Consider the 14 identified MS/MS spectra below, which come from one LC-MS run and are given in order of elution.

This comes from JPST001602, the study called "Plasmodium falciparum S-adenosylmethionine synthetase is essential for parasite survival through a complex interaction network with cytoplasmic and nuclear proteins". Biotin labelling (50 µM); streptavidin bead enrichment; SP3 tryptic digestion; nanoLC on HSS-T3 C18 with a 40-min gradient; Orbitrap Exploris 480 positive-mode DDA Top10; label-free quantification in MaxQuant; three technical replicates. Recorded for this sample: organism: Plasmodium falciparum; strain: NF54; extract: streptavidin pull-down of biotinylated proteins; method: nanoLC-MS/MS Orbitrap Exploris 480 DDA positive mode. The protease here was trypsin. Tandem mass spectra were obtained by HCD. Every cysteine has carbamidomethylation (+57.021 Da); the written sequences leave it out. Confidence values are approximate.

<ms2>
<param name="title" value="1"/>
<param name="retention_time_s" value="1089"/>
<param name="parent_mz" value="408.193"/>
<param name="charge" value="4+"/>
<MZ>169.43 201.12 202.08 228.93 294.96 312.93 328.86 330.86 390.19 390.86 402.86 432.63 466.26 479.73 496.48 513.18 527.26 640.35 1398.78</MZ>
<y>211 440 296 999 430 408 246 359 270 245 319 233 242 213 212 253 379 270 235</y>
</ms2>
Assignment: CTHNISNYLHNEK [90%]
Mods: only the fixed ones; Neutral mass: 1628.743 Da
Peak assignments:
390.19	y3
513.18	b4
527.26	y4
640.35	y5

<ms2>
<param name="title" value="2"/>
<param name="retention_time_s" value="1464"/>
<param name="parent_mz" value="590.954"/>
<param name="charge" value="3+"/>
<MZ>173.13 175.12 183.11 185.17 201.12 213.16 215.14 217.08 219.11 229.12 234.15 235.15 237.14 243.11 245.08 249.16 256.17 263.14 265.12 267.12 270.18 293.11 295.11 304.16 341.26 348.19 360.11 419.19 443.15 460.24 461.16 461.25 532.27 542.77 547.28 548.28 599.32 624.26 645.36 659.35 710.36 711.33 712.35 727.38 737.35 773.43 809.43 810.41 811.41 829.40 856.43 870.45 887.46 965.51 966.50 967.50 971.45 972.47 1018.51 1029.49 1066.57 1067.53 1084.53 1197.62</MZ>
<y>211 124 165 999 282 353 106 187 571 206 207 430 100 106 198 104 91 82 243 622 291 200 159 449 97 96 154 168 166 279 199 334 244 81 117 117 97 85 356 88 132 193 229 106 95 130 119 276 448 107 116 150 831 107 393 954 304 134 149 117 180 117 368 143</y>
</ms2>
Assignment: IDEDTIIDEHEINSK [99%]
Mods: none; Neutral mass: 1769.840 Da
Peak assignments:
201.12	a2
229.12	b2
234.15	y2
348.19	y3
542.77	y9²⁺
599.32	y10²⁺
710.36	y6-NH3
712.35	b12²⁺
727.38	y6
829.40	y14²⁺
856.43	y7
971.45	y8
1084.53	y9
1197.62	y10

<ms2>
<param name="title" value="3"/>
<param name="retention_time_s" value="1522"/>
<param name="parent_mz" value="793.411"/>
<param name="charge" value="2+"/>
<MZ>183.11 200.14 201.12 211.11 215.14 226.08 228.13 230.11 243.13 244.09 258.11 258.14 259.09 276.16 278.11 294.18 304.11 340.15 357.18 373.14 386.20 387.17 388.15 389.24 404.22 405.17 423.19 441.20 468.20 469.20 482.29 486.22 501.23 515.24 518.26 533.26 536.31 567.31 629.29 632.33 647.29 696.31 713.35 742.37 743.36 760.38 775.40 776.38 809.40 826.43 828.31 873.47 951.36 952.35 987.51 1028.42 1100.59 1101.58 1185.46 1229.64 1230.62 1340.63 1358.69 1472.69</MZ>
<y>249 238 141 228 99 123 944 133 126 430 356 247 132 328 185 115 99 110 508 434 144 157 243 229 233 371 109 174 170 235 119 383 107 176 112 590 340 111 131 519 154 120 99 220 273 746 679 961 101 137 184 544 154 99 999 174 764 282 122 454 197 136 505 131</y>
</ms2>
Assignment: INEELNIQVEQEK [99%]
Mods: none; Neutral mass: 1584.807 Da
Peak assignments:
200.14	a2
211.11	b2-NH3
215.14	internal EL-CO
226.08	internal NE-H2O
228.13	b2
230.11	internal EQ-CO
243.13	internal EL
244.09	internal NE
258.11	internal EQ
258.14	y2-H2O
259.09	internal EE
276.16	y2
340.15	b3-NH3
357.18	b3
373.14	internal NEE
386.20	y3-H2O
404.22	y3
468.20	b4-H2O
469.20	b4-NH3
486.22	b4
515.24	y4-H2O
533.26	y4
632.33	y5
696.31	b6-NH3
713.35	b6
742.37	y6-H2O
743.36	y6-NH3
760.38	y6
809.40	b7-NH3
826.43	b7
873.47	y7
987.51	y8
1100.59	y9
1229.64	y10
1358.69	y11

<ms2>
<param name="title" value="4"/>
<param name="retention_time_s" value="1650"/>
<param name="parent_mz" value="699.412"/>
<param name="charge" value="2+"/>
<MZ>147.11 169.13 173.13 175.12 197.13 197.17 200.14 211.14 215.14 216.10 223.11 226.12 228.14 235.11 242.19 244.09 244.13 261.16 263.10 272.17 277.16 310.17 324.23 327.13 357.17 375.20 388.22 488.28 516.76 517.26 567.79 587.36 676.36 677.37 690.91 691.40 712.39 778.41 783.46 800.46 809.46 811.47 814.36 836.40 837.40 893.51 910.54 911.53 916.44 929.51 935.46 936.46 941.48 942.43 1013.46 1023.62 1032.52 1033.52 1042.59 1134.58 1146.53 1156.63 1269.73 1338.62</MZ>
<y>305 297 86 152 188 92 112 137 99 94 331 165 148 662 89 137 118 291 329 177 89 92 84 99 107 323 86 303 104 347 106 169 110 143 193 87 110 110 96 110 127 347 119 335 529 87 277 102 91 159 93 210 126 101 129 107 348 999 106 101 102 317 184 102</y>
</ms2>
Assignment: KLNLENVVLNNK [99%]
Mods: none; Neutral mass: 1396.809 Da
Peak assignments:
147.11	y1
242.19	b2
244.13	y2-NH3
261.16	y2
375.20	y3
488.28	y4
587.36	y5
690.91	precursor-NH3²⁺
712.39	b6
800.46	y7
811.47	b7
893.51	b8-NH3
910.54	b8
929.51	y8
1023.62	b9
1042.59	y9
1156.63	y10
1269.73	y11

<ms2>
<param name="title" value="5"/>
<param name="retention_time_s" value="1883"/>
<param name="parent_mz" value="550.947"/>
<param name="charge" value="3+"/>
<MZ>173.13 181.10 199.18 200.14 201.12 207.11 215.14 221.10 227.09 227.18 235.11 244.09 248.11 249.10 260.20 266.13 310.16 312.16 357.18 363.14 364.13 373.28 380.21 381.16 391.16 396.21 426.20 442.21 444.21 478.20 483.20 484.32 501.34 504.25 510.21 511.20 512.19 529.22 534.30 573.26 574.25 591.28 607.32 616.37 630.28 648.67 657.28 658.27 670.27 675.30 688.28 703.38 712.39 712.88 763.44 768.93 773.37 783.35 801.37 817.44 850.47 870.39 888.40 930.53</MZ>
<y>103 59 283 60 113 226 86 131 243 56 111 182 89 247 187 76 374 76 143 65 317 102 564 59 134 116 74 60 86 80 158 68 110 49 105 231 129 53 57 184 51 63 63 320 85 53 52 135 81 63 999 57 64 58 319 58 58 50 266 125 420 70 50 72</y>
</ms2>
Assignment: KGEEEDISFDQILK [99%]
Mods: none; Neutral mass: 1649.819 Da
Peak assignments:
260.20	y2
357.18	internal DQI
373.28	y3
391.16	internal FDQ
426.20	b4-H2O
444.21	b4
478.20	internal SFDQ
484.32	y4-NH3
501.34	y4
504.25	internal FDQI
573.26	b5
616.37	y5
670.27	b6-H2O
688.28	b6
763.44	y6
773.37	a7
783.35	b7-H2O
801.37	b7
850.47	y7
870.39	b8-H2O
888.40	b8

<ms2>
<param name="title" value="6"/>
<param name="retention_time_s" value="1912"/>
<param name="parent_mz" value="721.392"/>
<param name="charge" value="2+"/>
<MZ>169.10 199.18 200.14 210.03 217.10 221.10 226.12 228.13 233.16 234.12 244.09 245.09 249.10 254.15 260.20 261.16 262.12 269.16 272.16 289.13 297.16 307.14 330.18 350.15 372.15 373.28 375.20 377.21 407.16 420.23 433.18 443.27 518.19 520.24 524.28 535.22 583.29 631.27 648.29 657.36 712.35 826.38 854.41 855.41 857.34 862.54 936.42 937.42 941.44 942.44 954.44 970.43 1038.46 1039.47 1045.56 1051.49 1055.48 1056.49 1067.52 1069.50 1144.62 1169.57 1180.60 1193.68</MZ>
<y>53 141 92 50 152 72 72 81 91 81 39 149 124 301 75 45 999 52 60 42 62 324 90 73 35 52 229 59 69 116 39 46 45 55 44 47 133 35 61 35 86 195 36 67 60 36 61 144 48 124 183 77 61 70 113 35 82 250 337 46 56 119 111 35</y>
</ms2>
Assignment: (pyro)-QHTTEYNLVLIK [90%]
Mods: cyclisation to pyroglutamate on the N-terminus; Neutral mass: 1440.769 Da
Peak assignments:
221.10	a2
249.10	b2
260.20	y2
350.15	b3
372.15	b6²⁺
373.28	y3
433.18	b4-H2O
657.36	y11-NH3²⁺
857.34	b7
862.54	y7
970.43	b8
1051.49	b9-H2O
1069.50	b9
1193.68	y10

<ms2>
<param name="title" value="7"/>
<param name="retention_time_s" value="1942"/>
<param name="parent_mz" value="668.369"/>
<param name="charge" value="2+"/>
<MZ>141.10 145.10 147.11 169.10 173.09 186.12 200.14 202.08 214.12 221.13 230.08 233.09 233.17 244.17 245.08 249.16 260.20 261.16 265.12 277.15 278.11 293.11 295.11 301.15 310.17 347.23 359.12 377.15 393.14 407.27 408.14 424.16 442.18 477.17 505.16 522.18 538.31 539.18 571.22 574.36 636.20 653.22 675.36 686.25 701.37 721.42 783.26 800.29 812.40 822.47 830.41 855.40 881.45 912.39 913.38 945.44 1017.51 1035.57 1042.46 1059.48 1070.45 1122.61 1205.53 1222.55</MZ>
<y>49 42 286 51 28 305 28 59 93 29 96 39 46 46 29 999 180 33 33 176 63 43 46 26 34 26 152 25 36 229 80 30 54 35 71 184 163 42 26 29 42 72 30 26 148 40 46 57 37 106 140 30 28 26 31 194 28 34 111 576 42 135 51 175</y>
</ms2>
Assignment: NVSNVTFNLSLK [99%]
Mods: none; Neutral mass: 1334.723 Da
Peak assignments:
147.11	y1
186.12	a2
214.12	b2
260.20	y2
301.15	b3
347.23	y3
574.36	y5
721.42	y6
822.47	y7
1035.57	y9
1122.61	y10
Further peaks fit a co-eluting peptide: LYNDEYMFLK/2 at m/z 668.32, with b2 277.15, y3 407.27, y4 538.31, y5 701.37, y6 830.41, y7 945.44, y8 1059.48, y9 1222.55

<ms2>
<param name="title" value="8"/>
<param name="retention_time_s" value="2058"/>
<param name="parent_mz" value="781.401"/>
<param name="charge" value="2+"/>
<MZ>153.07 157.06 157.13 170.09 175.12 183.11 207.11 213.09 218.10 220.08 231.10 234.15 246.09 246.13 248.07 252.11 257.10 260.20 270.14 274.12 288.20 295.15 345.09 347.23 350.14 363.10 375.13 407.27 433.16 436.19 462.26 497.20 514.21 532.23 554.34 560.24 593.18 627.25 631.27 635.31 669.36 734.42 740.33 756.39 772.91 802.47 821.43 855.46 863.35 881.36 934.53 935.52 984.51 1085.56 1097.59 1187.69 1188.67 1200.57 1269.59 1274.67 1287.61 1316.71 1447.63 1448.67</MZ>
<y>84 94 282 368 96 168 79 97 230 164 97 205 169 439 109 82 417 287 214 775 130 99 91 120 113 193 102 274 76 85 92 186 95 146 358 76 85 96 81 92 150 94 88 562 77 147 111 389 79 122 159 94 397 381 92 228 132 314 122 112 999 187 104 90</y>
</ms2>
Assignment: NMEGTNINLLDSIK [90%]
Mods: none; Neutral mass: 1560.787 Da
Peak assignments:
218.10	a2
246.09	b2
260.20	y2
347.23	y3
375.13	b3
462.26	y4
802.47	y7
1316.71	y12
Further peaks fit a co-eluting peptide: LCSDTEVSDFFIK/2 at m/z 780.87, with b2 274.12, y3 407.27, y4 554.34, y5 669.36, y6 756.39, y7 855.46, y8 984.51, y9 1085.56, y11 1287.61

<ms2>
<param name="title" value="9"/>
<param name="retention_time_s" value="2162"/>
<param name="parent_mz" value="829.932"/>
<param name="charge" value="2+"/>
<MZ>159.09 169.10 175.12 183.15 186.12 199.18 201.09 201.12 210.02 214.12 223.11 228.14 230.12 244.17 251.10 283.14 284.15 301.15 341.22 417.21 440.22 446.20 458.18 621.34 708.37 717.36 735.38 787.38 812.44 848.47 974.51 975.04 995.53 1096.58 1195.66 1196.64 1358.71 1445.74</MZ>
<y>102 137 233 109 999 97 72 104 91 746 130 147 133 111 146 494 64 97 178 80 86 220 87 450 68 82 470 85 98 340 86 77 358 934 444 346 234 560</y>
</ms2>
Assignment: NVSYVTFLNPSYVR [99%]
Mods: none; Neutral mass: 1657.849 Da
Peak assignments:
175.12	y1
186.12	a2
201.12	internal VT
214.12	b2
223.11	internal SY-CO
228.14	internal LN
251.10	internal SY
283.14	b3-H2O
301.15	b3
446.20	b4-H2O
621.34	y5
735.38	y6
848.47	y7
995.53	y8
1096.58	y9
1195.66	y10
1358.71	y11
1445.74	y12

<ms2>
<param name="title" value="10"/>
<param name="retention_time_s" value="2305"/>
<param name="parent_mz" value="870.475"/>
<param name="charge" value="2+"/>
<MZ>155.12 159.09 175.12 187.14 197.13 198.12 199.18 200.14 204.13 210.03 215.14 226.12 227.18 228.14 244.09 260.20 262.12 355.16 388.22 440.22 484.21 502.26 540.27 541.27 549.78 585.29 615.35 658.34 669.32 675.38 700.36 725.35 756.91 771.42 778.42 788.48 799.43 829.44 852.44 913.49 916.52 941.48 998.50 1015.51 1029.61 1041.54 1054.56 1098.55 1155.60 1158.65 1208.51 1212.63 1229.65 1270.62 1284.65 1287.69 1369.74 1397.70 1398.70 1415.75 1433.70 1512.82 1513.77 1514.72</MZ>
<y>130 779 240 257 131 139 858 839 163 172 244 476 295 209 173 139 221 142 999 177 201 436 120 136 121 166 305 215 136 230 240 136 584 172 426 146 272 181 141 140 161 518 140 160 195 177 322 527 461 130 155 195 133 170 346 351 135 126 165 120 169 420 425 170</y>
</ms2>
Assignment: NIPQEELQITQWIK [99%]
Mods: none; Neutral mass: 1738.935 Da
Peak assignments:
159.09	imm(W)
200.14	a2
228.14	b2
260.20	y2
355.16	internal PQE
484.21	internal PQEE
675.38	y5
725.35	internal PQEELQ
756.91	y12²⁺
788.48	y6
916.52	y7
1029.61	y8
1158.65	y9
1287.69	y10
1398.70	y11-NH3
1415.75	y11
1512.82	y12
Further peaks fit a co-eluting peptide: LLDNETLYYLNPSGK/2 at m/z 870.45, with y2 204.13, b2 227.18, y4 388.22, y5 502.26, b5 585.29, y6 615.35, y8 941.48, y9 1054.56, y11 1284.65

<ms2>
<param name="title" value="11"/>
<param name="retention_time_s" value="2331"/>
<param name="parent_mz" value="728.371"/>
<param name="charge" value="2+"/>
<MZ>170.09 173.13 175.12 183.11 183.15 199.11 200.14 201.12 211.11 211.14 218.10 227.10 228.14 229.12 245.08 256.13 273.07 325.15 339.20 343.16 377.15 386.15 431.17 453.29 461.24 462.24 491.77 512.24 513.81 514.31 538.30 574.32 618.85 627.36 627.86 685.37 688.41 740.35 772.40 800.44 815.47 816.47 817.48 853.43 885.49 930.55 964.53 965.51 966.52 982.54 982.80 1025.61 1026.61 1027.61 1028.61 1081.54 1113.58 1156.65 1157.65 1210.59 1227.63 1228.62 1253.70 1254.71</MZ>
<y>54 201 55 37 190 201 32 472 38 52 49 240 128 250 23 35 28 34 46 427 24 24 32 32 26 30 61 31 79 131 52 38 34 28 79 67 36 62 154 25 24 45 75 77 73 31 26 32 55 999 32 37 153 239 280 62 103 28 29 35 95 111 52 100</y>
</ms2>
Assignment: DINMPISFYISR [99%]
Mods: none; Neutral mass: 1454.727 Da
Peak assignments:
175.12	y1
183.15	internal PI-CO
200.14	internal IN-CO
201.12	a2
211.11	b2-H2O
211.14	internal PI
228.14	internal IN
229.12	b2
325.15	b3-H2O
343.16	b3
491.77	y8²⁺
538.30	y4
685.37	y5
772.40	y6
964.53	y8-H2O
965.51	y8-NH3
982.54	y8
1113.58	y9
1210.59	y10-NH3

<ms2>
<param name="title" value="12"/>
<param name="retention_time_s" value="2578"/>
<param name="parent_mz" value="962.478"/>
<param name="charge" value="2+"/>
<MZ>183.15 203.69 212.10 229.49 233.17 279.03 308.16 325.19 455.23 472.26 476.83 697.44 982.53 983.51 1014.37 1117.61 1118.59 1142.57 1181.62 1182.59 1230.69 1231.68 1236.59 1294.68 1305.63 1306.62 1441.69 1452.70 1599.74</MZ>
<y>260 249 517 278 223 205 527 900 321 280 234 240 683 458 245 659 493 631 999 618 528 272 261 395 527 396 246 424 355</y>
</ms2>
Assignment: NPLFFYCPGLEYYIK [90%]
Mods: only the fixed ones; Neutral mass: 1922.941 Da
Peak assignments:
212.10	b2
308.16	b3-NH3
325.19	b3
455.23	b4-NH3
472.26	b4
982.53	y8
1142.57	y9
1305.63	y10
1452.70	y11
1599.74	y12

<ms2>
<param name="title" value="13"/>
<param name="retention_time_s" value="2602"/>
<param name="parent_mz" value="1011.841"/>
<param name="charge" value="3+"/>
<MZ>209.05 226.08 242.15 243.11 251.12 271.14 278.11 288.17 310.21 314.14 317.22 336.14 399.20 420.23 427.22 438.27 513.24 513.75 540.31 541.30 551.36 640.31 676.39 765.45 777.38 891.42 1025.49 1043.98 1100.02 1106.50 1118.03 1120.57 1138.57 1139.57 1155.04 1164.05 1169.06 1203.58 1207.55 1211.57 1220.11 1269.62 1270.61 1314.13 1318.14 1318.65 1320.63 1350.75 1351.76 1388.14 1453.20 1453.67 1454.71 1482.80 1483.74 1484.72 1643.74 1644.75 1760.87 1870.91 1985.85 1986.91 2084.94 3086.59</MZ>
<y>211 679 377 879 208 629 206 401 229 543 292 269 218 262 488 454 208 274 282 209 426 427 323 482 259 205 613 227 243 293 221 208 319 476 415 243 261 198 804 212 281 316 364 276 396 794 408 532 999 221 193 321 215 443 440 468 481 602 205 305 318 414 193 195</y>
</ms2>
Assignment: GVNQPVIQLVDNICYITSQNHGYCLK [99%]
Mods: only the fixed ones; Neutral mass: 3032.501 Da
Peak assignments:
271.14	b3
310.21	internal PVI
399.20	b4
420.23	y3
438.27	internal QPVI
551.36	internal PVIQL
640.31	y5
777.38	y6
891.42	y7
1106.50	y9
1155.04	y19-NH3²⁺
1207.55	y10
1211.57	y20-NH3²⁺
1220.11	y20²⁺
1269.62	y21²⁺
1318.14	y22²⁺
1318.65	y22²⁺ isotope
1320.63	y11
1643.74	y13
1644.75	y13 isotope
1985.85	y16
2084.94	y17
Further peaks fit a co-eluting peptide: SPELIGAGDQGIMFGYATDETENYMPLTHHYATLLGK/4 at m/z 1010.99, with b3 314.14, y3 317.22, b4 427.22, b5 540.31, y7 765.45, b11 1025.49, b12 1138.57, y12 1350.75

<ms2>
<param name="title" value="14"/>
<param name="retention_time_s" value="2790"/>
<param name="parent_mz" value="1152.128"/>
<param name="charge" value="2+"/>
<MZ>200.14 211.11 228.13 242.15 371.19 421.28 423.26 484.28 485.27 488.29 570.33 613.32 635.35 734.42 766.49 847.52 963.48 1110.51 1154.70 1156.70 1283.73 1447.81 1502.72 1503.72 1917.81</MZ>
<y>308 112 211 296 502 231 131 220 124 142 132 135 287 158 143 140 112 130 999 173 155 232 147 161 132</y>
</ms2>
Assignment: LQEILEMYEPPIIVFVNQK [90%]
Mods: none; Neutral mass: 2302.241 Da
Peak assignments:
242.15	b2
371.19	b3
421.28	internal PPII
484.28	b4
488.29	y4
635.35	y5
734.42	y6
1154.70	y10
1283.73	y11